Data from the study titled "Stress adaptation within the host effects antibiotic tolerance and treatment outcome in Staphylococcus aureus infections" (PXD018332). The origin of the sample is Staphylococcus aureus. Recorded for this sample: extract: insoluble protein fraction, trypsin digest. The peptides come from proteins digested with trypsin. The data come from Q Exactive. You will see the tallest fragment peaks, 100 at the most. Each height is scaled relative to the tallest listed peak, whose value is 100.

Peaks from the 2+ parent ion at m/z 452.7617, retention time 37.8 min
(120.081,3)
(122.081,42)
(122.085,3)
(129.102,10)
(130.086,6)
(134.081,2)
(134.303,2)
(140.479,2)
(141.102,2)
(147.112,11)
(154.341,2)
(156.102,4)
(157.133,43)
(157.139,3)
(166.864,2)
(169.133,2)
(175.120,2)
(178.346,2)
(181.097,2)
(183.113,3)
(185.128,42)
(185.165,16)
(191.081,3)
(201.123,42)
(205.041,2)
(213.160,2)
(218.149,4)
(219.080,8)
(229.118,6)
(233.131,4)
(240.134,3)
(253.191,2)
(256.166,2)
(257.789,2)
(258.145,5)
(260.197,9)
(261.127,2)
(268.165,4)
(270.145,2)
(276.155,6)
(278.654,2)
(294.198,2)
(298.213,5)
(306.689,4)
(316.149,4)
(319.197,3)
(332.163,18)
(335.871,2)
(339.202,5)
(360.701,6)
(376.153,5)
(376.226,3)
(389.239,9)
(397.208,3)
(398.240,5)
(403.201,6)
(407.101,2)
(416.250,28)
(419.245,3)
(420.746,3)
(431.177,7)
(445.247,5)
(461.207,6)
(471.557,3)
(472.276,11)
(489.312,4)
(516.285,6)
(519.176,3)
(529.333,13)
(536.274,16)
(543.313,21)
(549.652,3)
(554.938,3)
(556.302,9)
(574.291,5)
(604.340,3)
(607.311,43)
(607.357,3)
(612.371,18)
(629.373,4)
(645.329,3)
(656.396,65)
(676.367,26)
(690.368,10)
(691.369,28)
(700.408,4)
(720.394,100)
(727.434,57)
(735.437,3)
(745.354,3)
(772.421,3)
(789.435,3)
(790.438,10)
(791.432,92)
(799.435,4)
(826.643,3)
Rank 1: IALAM(ox)IEK (prob. 0.99)
Modifications: oxidation on M5 | Calculated mass: 903.5099 Da | Precursor neutral mass: 903.509 Da | Order not shown by the fragments: none
Ions assigned:
147.112: y(1)
276.155: y(2)
389.239: y(3)
536.274: y(4)
607.311: y(5)
720.394: y(6)
360.701: y(6)(2+)
791.432: y(7)
185.128: b(2)
298.213: b(3)
516.285: b(5)
629.373: b(6)
129.102: y(1)-H2O
130.086: y(1)-NH3
258.145: y(2)-H2O
472.276: y(4)-CH4SO
543.313: y(5)-CH4SO
656.396: y(6)-CH4SO
727.434: y(7)-CH4SO
157.133: a(2)
256.166: internal ALA
332.163: internal LAM(ox)
403.201: internal ALAM(ox)
445.247: internal LAM(ox)I
461.207: internal AM(ox)IE